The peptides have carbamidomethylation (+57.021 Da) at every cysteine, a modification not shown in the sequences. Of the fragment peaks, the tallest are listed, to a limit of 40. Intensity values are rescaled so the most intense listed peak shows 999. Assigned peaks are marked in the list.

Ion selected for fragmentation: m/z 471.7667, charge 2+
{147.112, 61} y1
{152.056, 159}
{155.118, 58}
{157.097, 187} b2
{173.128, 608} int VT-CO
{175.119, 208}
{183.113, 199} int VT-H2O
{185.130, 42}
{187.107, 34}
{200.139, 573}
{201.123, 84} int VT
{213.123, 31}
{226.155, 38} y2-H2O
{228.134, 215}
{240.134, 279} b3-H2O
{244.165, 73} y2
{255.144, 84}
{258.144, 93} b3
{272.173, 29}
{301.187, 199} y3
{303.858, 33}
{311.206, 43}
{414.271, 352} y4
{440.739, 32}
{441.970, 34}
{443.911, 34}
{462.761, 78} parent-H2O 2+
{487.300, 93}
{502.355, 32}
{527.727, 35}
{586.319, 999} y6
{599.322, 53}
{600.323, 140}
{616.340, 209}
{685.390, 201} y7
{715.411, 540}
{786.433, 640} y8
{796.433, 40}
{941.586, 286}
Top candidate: GVTVGDIGPK
Match confidence: confident
Modifications: none | Molecular formula: C41H71N11O14 | Theoretical neutral mass: 941.5182 Da | Precursor error: +0.7 ppm | Explained intensity: 57% | Cleavages seen: 7 of 9 | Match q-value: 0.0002 | Taxon: Caenorhabditis elegans | Measured neutral mass: 941.519 Da

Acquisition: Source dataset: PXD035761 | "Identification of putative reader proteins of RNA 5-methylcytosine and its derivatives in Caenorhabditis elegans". Taxon: Caenorhabditis elegans. Recorded for this sample: material: whole worm lysate, RNA bait pulldown; time: gravid adult; medium: NGM plates with E. coli HB101. The sample was digested using trypsin. For these measurements the instrument was Q Exactive. Note that fragments of known charge are reported as if singly charged.